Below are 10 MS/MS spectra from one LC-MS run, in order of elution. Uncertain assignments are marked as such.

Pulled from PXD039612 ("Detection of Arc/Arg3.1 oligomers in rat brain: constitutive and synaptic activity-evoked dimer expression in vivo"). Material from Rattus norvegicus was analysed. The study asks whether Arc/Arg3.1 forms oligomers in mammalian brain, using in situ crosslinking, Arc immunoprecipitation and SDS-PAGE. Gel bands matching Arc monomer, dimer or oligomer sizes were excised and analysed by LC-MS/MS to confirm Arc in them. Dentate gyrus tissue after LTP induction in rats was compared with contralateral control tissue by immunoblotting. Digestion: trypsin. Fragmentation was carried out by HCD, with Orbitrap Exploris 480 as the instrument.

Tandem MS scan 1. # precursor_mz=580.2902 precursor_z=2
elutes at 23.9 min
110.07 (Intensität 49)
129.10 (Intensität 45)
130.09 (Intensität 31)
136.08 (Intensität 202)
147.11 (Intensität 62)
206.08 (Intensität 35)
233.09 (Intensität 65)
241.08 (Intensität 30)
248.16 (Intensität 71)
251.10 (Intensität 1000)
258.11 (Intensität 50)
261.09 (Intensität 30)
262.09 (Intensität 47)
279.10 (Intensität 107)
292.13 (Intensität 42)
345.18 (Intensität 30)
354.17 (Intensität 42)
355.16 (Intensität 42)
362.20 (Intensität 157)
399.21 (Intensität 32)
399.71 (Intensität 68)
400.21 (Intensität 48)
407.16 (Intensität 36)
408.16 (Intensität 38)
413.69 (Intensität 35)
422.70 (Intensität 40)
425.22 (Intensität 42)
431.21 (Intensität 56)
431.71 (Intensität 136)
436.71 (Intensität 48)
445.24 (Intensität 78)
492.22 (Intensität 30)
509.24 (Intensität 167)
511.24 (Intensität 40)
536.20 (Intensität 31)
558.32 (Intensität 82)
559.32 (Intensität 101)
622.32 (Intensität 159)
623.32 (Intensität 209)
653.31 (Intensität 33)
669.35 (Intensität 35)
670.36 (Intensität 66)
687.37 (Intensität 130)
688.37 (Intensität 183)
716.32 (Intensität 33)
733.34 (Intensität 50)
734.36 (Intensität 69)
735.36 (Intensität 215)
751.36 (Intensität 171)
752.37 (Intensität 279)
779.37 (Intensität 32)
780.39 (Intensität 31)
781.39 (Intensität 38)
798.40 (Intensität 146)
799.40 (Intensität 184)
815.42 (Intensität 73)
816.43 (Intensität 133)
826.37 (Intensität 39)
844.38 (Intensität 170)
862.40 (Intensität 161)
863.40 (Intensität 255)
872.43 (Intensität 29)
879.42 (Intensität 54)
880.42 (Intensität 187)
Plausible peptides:
* STVHPEQYAK 55%
Measured neutral mass: 1158.566 Da
Interpreted peaks:
m/z 735.36: y(6)+
m/z 136.08: imm. Y
m/z 147.11: y(1)+
m/z 110.07: imm. H
m/z 436.71: y(7)++
m/z 129.10: y(1)-H2O+
m/z 425.22: b(4)+
m/z 779.37: b(7)+
m/z 130.09: y(1)-NH3+
m/z 872.43: y(7)+

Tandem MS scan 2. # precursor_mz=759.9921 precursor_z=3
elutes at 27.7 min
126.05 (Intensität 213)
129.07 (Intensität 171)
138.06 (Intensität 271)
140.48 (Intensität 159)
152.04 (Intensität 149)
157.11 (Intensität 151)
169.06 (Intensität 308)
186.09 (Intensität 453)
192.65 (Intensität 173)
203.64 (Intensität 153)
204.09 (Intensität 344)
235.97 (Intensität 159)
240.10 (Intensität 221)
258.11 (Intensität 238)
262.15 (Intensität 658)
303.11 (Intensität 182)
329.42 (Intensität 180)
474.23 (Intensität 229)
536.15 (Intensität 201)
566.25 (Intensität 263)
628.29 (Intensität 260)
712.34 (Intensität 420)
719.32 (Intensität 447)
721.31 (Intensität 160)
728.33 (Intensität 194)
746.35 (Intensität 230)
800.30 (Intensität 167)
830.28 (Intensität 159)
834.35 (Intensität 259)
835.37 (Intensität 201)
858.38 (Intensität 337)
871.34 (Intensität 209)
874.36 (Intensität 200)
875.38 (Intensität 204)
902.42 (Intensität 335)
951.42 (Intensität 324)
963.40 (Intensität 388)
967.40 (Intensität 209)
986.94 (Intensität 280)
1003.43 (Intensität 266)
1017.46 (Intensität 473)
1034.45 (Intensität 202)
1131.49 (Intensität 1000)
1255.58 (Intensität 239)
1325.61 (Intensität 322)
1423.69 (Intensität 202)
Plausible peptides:
* EQSIC(cam)AAEEQPAEDGQSDANK via the M+1 peak 90%
Formula: C89H141N27O41S | From protein: SEC63 homolog, protein translocation regulator (Sec63, A0A8I5ZYJ9) | Measured neutral mass: 2276.954 Da (M+1 peak)
Interpreted peaks:
m/z 1131.49: y(11)+
m/z 719.32: y(7)+
m/z 963.40: y(9)+
m/z 566.25: y(11)++
m/z 834.35: y(8)+
m/z 258.11: b(2)+
m/z 240.10: b(2)-H2O+
m/z 1034.45: y(10)+
m/z 303.11: int C(cam)AA

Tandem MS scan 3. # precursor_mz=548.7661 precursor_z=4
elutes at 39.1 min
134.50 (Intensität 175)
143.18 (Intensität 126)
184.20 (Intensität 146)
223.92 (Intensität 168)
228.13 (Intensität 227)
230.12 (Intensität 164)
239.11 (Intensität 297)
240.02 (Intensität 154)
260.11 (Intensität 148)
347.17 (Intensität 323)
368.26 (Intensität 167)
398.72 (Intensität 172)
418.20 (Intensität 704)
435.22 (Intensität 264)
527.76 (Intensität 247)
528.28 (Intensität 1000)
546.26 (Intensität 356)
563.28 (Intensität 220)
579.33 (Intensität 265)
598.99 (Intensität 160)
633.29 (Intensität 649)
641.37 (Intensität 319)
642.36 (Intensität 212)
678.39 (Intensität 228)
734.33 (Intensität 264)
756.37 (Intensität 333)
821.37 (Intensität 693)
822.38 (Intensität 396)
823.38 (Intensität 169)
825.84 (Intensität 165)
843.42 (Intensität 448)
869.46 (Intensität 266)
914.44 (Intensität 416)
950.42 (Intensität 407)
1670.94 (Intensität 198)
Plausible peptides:
* KAEGAALSN(deam)ATGAVESTSQAGDR 90%
Formula: C87H146N28O38 | Precursor error: +0.0 ppm | From protein: Protein kinase C and casein kinase substrate in neurons protein 1 (Pacsin1, Q9Z0W5) | Measured neutral mass: 2191.035 Da
Interpreted peaks:
m/z 528.28: b(6)+
m/z 418.20: y(4)+
m/z 821.37: y(8)+
m/z 633.29: y(6)+
m/z 843.42: b(9)+
m/z 914.44: b(20)-H2O++
m/z 950.42: y(9)+
m/z 546.26: y(5)+
m/z 347.17: y(3)+
m/z 641.37: b(7)+
m/z 734.33: y(7)+
m/z 527.76: b(12)-H2O++
m/z 228.13: int GAV
m/z 563.28: b(13)-H2O++

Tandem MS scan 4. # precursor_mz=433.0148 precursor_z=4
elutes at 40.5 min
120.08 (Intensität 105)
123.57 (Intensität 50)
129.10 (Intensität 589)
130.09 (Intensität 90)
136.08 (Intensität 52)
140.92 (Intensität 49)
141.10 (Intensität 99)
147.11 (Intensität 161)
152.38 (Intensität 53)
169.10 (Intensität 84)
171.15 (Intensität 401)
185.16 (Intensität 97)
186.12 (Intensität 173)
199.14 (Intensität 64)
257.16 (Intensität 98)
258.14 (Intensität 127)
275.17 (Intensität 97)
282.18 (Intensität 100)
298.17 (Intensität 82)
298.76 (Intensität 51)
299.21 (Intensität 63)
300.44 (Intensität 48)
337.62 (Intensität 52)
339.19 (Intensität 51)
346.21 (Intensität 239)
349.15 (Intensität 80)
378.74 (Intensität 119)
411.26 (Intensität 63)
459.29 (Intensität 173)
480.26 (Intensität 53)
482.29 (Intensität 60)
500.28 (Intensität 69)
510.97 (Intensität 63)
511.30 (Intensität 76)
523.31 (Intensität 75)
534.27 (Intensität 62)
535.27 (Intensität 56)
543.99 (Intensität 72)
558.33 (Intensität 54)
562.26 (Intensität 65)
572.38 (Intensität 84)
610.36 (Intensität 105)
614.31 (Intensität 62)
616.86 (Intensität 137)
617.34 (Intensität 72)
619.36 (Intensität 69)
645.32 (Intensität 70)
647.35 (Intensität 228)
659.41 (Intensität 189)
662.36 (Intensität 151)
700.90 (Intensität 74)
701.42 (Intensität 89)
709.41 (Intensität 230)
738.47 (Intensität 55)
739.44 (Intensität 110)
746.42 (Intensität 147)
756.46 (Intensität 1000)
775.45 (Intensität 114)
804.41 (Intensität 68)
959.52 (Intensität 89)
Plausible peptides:
* VVIK(cam)SNFKPSLLAQK 60%
* VVIKSNFK(cam)PSLLAQK 5%
* (cam)-VVIKSNFKPSLLAQK 5%
These differ only in where the modification sits.
Measured neutral mass: 1728.030 Da
Interpreted peaks (first sequence):
m/z 756.46: y(7)+
m/z 129.10: y(1)-H2O+
m/z 171.15: a(2)+
m/z 346.21: y(3)+
m/z 709.41: y(12)++
m/z 659.41: y(6)+
m/z 459.29: y(4)+
m/z 147.11: y(1)+
m/z 616.86: y(11)++
m/z 258.14: y(2)-NH3+
m/z 378.74: y(7)++
m/z 739.44: y(7)-NH3+
m/z 120.08: imm. F
m/z 257.16: y(2)-H2O+
m/z 275.17: y(2)+
m/z 130.09: y(1)-NH3+
m/z 572.38: y(5)+
m/z 349.15: int SNF
m/z 511.30: y(13)+++ isotope
m/z 700.90: y(12)-NH3++
m/z 543.99: y(14)+++
m/z 500.28: int IK(cam)SN
m/z 199.14: b(2)+
m/z 510.97: y(13)+++
m/z 299.21: int IK(cam)
m/z 411.26: int PSLL
m/z 482.29: int PSLLA

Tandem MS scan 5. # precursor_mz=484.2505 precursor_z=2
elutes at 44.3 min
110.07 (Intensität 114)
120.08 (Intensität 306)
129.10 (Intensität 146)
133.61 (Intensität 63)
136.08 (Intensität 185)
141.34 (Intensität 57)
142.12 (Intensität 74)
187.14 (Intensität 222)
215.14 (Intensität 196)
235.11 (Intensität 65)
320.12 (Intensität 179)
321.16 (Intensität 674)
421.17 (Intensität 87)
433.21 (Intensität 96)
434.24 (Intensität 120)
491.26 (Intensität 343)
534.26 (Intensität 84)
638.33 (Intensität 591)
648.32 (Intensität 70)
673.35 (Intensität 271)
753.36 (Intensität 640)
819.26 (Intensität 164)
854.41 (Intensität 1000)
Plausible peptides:
* ITDFGLC(pam)K 75%
Measured neutral mass: 966.486 Da
Interpreted peaks:
m/z 854.41: y(7)+
m/z 321.16: y(2)+
m/z 753.36: y(6)+
m/z 638.33: y(5)+
m/z 491.26: y(4)+
m/z 120.08: imm. F
m/z 187.14: a(2)+
m/z 215.14: b(2)+
m/z 320.12: int DFG
m/z 129.10: y(1)-H2O+
m/z 434.24: y(3)+
m/z 433.21: int DFGL
m/z 421.17: int TDFG
m/z 534.26: b(5)+

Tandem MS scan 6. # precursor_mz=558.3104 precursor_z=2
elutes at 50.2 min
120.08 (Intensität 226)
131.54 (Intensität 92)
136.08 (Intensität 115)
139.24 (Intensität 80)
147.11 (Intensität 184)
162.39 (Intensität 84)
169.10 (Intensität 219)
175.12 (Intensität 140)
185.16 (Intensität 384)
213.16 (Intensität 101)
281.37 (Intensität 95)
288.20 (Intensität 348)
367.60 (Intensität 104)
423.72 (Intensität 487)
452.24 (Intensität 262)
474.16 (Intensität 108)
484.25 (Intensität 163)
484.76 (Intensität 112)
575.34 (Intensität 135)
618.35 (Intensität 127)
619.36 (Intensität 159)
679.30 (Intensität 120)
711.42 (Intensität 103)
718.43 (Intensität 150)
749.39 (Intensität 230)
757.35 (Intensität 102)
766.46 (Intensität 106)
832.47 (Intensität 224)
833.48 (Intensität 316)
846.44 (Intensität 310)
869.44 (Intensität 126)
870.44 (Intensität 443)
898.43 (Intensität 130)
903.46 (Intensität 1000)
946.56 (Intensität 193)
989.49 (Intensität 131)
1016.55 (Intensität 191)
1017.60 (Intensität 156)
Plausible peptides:
* VLGPC(cam)SEILK 70%
* VLGPC(pam)SDILK 10%
Different peptides fit this precursor.
Measured neutral mass: 1114.606 Da
Interpreted peaks (first sequence):
m/z 903.46: y(8)+
m/z 423.72: y(7)++
m/z 185.16: a(2)+
m/z 846.44: y(7)+
m/z 452.24: y(8)++
m/z 749.39: y(6)+
m/z 1016.55: y(9)+
m/z 147.11: y(1)+
m/z 213.16: b(2)+

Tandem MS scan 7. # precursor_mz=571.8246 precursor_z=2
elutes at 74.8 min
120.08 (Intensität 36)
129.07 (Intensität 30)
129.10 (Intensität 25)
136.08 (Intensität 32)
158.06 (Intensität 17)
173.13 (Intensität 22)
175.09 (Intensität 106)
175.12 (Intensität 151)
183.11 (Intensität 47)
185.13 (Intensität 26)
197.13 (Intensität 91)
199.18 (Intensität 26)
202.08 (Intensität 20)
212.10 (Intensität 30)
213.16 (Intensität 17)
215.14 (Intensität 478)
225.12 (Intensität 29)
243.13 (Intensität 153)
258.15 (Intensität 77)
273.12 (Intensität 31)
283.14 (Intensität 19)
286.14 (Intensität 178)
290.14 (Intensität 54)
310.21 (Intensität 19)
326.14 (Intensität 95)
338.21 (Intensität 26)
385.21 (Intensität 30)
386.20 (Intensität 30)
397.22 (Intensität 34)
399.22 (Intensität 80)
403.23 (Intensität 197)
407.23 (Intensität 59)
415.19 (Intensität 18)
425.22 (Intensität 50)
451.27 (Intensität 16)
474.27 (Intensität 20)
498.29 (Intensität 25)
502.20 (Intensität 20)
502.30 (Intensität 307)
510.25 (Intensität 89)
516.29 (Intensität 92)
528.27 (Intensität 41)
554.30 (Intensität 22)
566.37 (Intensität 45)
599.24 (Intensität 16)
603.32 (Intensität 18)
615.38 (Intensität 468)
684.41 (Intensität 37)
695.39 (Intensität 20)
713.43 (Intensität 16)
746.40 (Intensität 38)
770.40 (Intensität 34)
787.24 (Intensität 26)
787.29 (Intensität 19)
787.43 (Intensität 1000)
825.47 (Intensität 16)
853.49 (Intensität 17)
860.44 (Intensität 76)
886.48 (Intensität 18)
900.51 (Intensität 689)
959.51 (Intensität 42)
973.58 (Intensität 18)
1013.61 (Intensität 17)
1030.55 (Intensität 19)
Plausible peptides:
* EIID(cam)LVLDR 90%
Formula: C50H87N13O17 | Precursor error: +0.3 ppm | Measured neutral mass: 1141.635 Da
Interpreted peaks:
m/z 787.43: y(6)+
m/z 900.51: y(7)+
m/z 215.14: a(2)+
m/z 615.38: y(5)+
m/z 502.30: y(4)+
m/z 403.23: y(3)+
m/z 286.14: int ID(cam)
m/z 243.13: b(2)+
m/z 175.12: y(1)+
m/z 510.25: b(4)-H2O+
m/z 399.22: int IID(cam)
m/z 258.15: int ID(cam)-CO
m/z 290.14: y(2)+
m/z 528.27: b(4)+
m/z 770.40: y(6)-NH3+
m/z 273.12: y(2)-NH3+
m/z 386.20: y(3)-NH3+
m/z 385.21: int D(cam)LV
m/z 225.12: b(2)-H2O+
m/z 338.21: b(3)-H2O+
m/z 498.29: y(8)-H2O++
m/z 213.16: int LV

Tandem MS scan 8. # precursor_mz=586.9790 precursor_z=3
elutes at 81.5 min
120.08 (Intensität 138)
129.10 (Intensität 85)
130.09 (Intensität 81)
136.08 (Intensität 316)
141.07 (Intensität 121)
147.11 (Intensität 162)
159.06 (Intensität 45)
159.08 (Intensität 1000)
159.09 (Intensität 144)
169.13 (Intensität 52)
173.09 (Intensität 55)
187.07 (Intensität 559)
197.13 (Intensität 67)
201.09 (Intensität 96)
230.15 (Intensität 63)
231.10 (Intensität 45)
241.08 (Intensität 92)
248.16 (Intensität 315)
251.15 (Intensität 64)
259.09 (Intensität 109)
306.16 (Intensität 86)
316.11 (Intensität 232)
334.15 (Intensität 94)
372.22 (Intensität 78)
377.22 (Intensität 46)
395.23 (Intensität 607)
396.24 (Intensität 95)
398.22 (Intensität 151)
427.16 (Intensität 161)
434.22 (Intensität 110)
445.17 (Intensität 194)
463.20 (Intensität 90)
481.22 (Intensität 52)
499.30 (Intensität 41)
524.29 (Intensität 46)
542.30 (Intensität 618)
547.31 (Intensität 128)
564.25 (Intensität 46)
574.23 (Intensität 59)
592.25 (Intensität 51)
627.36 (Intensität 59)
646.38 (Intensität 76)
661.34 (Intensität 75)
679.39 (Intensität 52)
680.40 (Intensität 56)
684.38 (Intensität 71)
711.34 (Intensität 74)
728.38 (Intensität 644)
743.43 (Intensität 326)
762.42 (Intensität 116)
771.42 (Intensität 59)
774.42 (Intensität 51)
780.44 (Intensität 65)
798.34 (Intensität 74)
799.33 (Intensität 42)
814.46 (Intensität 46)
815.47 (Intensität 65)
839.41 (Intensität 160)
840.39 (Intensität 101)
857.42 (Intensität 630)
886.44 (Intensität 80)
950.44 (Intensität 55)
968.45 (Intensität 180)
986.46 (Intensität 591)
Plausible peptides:
* LPC(pam)IYLVDSGGANLPR 35%
Measured neutral mass: 1757.915 Da
Interpreted peaks:
m/z 136.08: imm. Y
m/z 886.44: y(9)+
m/z 661.34: b(5)+
m/z 684.38: y(7)+
m/z 771.42: y(8)+
m/z 627.36: y(6)+
m/z 774.42: b(6)+
m/z 499.30: y(4)+

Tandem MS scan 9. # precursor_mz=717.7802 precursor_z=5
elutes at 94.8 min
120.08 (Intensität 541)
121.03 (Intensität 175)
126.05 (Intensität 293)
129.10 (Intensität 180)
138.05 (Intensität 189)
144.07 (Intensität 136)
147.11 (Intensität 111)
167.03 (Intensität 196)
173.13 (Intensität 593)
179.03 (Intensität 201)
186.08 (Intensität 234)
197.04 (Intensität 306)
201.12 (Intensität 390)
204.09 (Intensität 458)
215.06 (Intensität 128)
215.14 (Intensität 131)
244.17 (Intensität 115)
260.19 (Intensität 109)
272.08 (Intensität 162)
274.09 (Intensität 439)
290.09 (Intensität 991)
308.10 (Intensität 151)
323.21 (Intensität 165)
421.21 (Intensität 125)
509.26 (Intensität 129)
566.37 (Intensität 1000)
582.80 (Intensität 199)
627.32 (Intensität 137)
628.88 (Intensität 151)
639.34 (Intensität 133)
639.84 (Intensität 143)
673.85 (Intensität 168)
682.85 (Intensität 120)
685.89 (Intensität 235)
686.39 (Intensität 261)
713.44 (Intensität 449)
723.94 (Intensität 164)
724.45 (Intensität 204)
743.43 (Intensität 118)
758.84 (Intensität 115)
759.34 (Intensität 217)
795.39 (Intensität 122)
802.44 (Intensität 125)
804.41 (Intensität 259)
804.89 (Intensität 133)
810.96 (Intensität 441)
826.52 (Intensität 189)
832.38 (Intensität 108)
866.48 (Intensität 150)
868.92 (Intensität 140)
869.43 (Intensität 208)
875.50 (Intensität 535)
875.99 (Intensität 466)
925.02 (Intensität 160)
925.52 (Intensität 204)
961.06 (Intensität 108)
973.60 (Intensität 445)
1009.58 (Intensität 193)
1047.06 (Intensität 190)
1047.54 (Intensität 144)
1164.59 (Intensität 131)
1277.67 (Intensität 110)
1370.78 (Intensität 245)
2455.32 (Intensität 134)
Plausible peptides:
* FPYGRPEFLGLSQDEVEC(pam)SADHIARPILILK 40%
Measured neutral mass: 3583.865 Da
Interpreted peaks:
m/z 120.08: imm. F
m/z 875.50: y(15)++
m/z 810.96: y(14)++
m/z 804.41: b(14)++
m/z 724.45: y(13)++ isotope
m/z 925.52: y(16)++ isotope
m/z 582.80: b(10)++
m/z 1047.06: y(18)++
m/z 129.10: y(1)-H2O+
m/z 673.85: b(12)-H2O++
m/z 723.94: y(13)++
m/z 925.02: y(16)++
m/z 866.48: y(15)-H2O++
m/z 639.84: b(11)++ isotope
m/z 868.92: b(15)++
m/z 639.34: b(11)++
m/z 1164.59: b(10)+
m/z 802.44: y(14)-NH3++
m/z 795.39: b(14)-H2O++
m/z 682.85: b(12)++
m/z 147.11: y(1)+
m/z 1277.67: b(11)+
m/z 260.19: y(2)+

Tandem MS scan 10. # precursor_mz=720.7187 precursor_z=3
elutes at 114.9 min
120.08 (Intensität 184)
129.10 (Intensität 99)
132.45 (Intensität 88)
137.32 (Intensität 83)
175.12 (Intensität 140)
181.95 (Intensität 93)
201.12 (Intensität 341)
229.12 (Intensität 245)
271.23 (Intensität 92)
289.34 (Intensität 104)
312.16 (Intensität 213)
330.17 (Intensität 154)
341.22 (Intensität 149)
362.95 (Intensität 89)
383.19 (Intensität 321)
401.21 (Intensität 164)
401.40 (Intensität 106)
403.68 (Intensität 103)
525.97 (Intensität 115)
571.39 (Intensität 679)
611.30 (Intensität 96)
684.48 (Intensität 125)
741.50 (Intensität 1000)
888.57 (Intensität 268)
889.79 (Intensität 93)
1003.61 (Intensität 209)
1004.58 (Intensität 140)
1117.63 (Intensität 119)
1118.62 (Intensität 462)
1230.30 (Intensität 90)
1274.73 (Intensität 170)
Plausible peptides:
* DLTAVSNNAGVDN(deam)FGLGLLLR 70%
* DLTAVSNNAGVDNFGLGLLLR via the M+1 peak 15%
The extra dalton could be deamidation or an isotope peak.
From protein: Succinyl-CoA:3-ketoacid coenzyme A transferase 1, mitochondrial (Oxct1, B2GV06) | Measured neutral mass: 2159.134 Da
Interpreted peaks (first sequence):
m/z 741.50: y(7)+
m/z 571.39: y(5)+
m/z 1118.62: y(10)+
m/z 201.12: a(2)+
m/z 383.19: b(4)-H2O+
m/z 888.57: y(8)+
m/z 229.12: b(2)+
m/z 312.16: b(3)-H2O+
m/z 1003.61: y(9)+
m/z 120.08: imm. F
m/z 1274.73: y(12)+
m/z 401.21: b(4)+
m/z 330.17: b(3)+
m/z 341.22: int GLGL
m/z 175.12: y(1)+
m/z 684.48: y(6)+